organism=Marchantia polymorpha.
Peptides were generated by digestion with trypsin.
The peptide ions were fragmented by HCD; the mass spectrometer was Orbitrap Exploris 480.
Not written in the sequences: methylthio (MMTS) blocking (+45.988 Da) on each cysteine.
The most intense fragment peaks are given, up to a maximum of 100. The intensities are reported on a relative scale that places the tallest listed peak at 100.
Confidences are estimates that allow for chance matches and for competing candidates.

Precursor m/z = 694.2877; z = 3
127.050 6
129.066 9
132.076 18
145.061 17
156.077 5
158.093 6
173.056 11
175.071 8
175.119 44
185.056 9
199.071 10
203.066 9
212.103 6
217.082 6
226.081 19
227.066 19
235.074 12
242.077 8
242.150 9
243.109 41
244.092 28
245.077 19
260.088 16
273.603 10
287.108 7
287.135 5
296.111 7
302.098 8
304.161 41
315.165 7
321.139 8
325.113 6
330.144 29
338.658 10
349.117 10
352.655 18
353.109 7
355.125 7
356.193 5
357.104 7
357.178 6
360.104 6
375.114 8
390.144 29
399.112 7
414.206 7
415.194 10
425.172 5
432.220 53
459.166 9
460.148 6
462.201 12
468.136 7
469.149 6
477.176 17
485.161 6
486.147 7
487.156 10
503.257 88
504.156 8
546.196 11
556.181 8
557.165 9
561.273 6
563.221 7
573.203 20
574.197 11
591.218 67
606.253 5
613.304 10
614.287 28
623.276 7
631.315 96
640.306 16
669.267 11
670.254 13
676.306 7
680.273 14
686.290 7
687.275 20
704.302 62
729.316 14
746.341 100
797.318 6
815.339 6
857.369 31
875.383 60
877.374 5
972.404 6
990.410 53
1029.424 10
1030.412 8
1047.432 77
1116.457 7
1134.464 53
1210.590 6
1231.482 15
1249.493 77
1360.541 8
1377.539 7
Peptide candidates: {"NQM[Oxidation]SNLQDSGDEDQAQER": "99%"}
Modifications: oxidation on M3
Intensity explained: 83%
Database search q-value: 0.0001
Protein: Uncharacterized protein (AXG93_399s1250, A0A176WL04)
Organism: Marchantia polymorpha
Measured neutral mass: 2079.841 Da
Residues whose order the peaks leave open: N1-Q2
Assigned peaks:
127.050 → internal SG-H2O
145.061 → internal SG
158.093 → y1-NH3
173.056 → internal GD
175.071 → internal DS-CO
175.119 → y1
185.056 → internal DS-H2O
203.066 → internal DS
217.082 → internal DE-CO
226.081 → b2-NH3
227.066 → internal DE-H2O
235.074 → internal M[Oxidation]S
242.077 → internal DSG-H2O
242.150 → internal LQ
243.109 → b2
244.092 → internal QD
245.077 → internal DE
260.088 → internal DSG
287.135 → y2-NH3
302.098 → internal GDE
304.161 → y2
315.165 → internal SNL
349.117 → internal M[Oxidation]SN
356.193 → internal NLQ
357.178 → internal LQD
360.104 → internal DED
375.114 → internal DSGD
390.144 → b3
414.206 → y3-H2O
415.194 → y3-NH3
432.220 → y3
459.166 → b4-H2O
460.148 → b4-NH3
462.201 → internal M[Oxidation]SNL
477.176 → b4
503.257 → y4
563.221 → a5
573.203 → b5-H2O
574.197 → b5-NH3
591.218 → b5
613.304 → y5-H2O
614.287 → y5-NH3
631.315 → y5
640.306 → b6-CH4SO
676.306 → a6
680.273 → y12-H2O++
686.290 → b6-H2O
687.275 → b6-NH3
704.302 → b6
729.316 → y6-NH3
746.341 → y6
815.339 → b7-NH3
857.369 → y7-H2O
875.383 → y7
972.404 → y8-H2O
990.410 → y8
1029.424 → y9-H2O
1030.412 → y9-NH3
1047.432 → y9
1116.457 → y10-H2O
1134.464 → y10
1231.482 → y11-H2O
1249.493 → y11
1377.539 → y12